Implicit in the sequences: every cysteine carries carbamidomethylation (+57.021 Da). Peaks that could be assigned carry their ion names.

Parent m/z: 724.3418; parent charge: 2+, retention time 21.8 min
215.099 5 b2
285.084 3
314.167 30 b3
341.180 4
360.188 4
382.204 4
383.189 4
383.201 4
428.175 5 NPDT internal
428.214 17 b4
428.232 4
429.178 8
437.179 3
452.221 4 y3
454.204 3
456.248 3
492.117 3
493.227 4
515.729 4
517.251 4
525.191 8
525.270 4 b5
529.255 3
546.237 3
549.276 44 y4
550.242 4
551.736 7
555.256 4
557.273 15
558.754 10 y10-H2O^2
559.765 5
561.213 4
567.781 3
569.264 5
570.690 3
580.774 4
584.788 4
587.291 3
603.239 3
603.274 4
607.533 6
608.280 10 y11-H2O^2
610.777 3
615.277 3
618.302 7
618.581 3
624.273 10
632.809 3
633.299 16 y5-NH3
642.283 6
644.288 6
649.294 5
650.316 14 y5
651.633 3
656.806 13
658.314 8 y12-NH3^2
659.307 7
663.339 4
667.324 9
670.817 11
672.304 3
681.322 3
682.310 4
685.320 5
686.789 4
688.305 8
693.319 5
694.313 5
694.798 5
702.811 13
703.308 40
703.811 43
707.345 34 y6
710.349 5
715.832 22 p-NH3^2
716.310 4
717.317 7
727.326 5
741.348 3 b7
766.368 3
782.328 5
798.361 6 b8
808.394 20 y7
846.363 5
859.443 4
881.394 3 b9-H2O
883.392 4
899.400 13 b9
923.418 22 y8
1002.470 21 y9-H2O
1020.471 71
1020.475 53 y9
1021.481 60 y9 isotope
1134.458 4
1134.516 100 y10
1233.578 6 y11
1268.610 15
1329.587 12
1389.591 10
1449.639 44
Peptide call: DVVNPDTGTPYNR [0.99]
Mods: none; Elemental formula: C61H94N18O23; Calculated monoisotopic mass: 1446.6739 Da; Precursor mass error: -3.4 ppm; Backbone bonds with an ion: 9 of 12; From protein: Glutamine synthetase (glnA, A0A0H3C9D7); Location: 92-104; Taxon: Caulobacter vibrioides; Precursor neutral mass: 1446.669 Da; Peptide ends: one end was not made by the enzyme

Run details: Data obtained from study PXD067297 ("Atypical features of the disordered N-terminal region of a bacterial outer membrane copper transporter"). Derived from Caulobacter vibrioides NA1000. The sample: strain: NA1000; medium: PYE. enzyme=trypsin. The instrument in this experiment was timsTOF Pro.